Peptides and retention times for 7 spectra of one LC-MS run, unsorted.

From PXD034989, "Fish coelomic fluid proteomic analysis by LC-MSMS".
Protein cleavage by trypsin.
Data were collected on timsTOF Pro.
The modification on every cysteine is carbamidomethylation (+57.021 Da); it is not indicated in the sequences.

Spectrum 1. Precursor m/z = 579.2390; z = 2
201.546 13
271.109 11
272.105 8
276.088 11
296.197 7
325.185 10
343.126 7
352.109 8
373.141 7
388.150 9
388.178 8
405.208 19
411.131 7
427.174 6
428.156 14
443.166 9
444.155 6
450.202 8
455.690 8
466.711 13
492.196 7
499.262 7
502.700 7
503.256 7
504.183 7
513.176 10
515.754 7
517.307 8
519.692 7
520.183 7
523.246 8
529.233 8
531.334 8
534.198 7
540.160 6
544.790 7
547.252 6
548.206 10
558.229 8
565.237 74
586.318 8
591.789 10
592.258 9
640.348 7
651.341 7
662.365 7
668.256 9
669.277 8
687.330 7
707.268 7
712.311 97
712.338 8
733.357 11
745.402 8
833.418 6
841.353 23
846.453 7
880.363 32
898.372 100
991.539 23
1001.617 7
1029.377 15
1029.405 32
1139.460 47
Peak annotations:
y7: 898.37
y5: 712.31
y4: 565.24
y7-H2O: 880.36
y8: 1029.41
y6: 841.35
y3: 405.21
b4-H2O: 428.16
y4-NH3: 548.21
y3-NH3: 388.18
Call: QMGEFCTER
Posterior probability: 99%
Other possibilities: nothing close
Elution time: 22.1 minutes

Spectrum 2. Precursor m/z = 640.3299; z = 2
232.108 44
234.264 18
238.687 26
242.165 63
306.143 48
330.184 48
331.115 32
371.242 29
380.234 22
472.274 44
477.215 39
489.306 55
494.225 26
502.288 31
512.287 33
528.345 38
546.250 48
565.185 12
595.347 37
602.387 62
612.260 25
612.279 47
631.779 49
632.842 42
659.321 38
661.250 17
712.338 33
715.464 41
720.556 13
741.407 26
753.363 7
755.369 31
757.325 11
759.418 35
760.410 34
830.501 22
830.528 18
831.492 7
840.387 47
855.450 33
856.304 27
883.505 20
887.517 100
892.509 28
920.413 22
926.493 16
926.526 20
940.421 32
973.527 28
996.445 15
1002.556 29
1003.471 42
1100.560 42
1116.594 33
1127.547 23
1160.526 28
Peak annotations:
y8: 887.52
y5: 602.39
y4: 489.31
y4-NH3: 472.27
y6: 715.46
y10: 1116.59
y7: 830.50
b6-NH3: 661.25
b5: 565.19
Call: YDNGDLLTQLK
Posterior probability: 99%
Other possibilities: nothing close
Elution time: 56.4 minutes

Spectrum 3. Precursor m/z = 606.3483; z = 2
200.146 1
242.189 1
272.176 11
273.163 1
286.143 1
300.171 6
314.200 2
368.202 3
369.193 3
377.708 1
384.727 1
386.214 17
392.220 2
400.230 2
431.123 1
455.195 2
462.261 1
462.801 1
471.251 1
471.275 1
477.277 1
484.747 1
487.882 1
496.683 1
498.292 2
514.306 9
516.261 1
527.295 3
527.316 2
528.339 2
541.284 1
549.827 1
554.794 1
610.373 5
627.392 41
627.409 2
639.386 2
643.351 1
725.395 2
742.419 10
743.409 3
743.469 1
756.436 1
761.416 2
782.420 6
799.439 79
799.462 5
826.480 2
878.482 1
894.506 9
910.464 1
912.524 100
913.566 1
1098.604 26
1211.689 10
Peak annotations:
y8: 912.52
y7: 799.44
y5: 627.39
y9: 1098.60
y3: 386.21
a2: 272.18
y6: 742.42
precursor: 1211.69
y8-H2O: 894.51
y4: 514.31
b2: 300.17
y7-NH3: 782.42
y3-H2O: 368.20
y5^2: 314.20
y6-NH3: 725.40
b7: 826.48
Call: IWIGDLKPNR
Posterior probability: 99%
Other possibilities: nothing close
Elution time: 47.4 minutes

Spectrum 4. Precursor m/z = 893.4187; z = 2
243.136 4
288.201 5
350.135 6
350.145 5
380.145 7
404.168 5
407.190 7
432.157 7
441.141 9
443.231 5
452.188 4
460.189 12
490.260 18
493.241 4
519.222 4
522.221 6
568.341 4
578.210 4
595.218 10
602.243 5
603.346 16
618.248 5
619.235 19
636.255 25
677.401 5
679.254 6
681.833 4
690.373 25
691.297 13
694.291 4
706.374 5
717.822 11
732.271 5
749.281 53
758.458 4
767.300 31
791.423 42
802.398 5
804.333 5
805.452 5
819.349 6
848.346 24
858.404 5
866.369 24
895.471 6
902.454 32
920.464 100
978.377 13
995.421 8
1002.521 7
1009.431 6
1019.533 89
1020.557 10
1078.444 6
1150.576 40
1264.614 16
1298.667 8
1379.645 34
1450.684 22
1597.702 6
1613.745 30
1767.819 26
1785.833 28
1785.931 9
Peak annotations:
y8: 920.46
y9: 1019.53
b7-H2O: 749.28
y7: 791.42
y10: 1150.58
y12: 1379.65
y8-H2O: 902.45
b7: 767.30
y14: 1613.75
precursor: 1785.83
y6: 690.37
b6: 636.26
b8: 866.37
b8-H2O: 848.35
y13: 1450.68
b6-NH3: 619.24
y4: 490.26
y5: 603.35
y11: 1264.61
b9-NH3: 978.38
b9: 995.42
b4: 407.19
y9-NH3: 1002.52
b5: 522.22
b10-H2O: 1078.44
internal-YAD: 350.14
y2: 288.20
b6-H2O: 618.25
Call: ATYADNMVETSLSDIR
Posterior probability: 99%
Other possibilities: nothing close
Elution time: 70.2 minutes

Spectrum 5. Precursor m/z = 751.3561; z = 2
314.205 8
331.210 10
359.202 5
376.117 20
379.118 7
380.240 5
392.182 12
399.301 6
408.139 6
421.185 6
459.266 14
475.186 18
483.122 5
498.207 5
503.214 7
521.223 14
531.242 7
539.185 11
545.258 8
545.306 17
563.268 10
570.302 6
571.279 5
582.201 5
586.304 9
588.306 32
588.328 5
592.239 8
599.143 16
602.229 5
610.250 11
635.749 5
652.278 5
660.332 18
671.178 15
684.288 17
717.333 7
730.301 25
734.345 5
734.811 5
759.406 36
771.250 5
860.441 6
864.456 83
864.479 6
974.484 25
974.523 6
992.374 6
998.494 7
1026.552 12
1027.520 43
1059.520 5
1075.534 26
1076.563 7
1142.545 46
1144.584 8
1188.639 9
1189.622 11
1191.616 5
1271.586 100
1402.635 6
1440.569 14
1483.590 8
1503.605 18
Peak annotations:
y10: 1271.59
y7: 864.46
y9: 1142.55
y8: 1027.52
y5: 588.31
internal-MED: 376.12
b4: 475.19
internal-EDYL: 521.22
y4: 459.27
internal-DYL: 392.18
y9-NH3^2: 563.27
y3: 331.21
internal-EDY: 408.14
y5-H2O: 570.30
y11: 1402.64
y6-NH3: 734.35
y5-NH3: 571.28
Call: VMEDYLYEQGVR
Posterior probability: 99%
Other possibilities: nothing close
Elution time: 53.7 minutes

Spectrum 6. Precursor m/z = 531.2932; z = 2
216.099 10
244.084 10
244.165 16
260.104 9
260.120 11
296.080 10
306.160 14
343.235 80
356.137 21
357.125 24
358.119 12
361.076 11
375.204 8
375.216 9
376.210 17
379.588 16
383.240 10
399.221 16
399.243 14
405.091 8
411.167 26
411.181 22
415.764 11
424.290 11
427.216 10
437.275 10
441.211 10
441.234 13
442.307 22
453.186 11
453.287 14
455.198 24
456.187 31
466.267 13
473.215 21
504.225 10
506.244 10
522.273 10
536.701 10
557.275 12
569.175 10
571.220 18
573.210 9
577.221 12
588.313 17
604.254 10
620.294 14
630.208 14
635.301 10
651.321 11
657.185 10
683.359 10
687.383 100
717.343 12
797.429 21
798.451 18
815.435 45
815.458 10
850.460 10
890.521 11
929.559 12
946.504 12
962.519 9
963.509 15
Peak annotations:
y6: 687.38
y3: 343.24
y7: 815.44
y4: 442.31
internal-QMNV: 473.22
b5: 620.29
y4-H2O: 424.29
b4: 506.24
y8: 962.52
b3: 375.20
Call: VFQMNVPVK
Posterior probability: 99%
Other possibilities: nothing close
Elution time: 49.8 minutes

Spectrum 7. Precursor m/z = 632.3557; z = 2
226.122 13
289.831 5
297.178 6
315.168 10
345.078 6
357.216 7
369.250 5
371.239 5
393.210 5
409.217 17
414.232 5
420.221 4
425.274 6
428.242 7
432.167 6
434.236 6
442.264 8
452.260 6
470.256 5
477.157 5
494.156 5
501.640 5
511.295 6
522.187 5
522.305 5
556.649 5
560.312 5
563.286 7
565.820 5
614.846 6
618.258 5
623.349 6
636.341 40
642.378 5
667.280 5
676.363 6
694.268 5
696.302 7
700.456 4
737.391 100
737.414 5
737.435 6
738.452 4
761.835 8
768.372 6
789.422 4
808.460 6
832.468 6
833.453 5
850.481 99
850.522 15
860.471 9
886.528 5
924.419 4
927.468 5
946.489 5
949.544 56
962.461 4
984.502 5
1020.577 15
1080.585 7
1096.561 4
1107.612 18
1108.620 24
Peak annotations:
y6: 737.39
y7: 850.48
y8: 949.54
y5: 636.34
y10 isotope: 1108.62
y10: 1107.61
y3: 409.22
y9: 1020.58
b3-H2O: 226.12
b4: 315.17
internal-LTNL: 442.26
precursor-H2O^2: 623.35
y7-H2O: 832.47
b5: 414.23
y4: 522.31
y7-NH3: 833.45
Call: GVSAVLTNLYAR
Posterior probability: 99%
Other possibilities: nothing close
Elution time: 64.1 minutes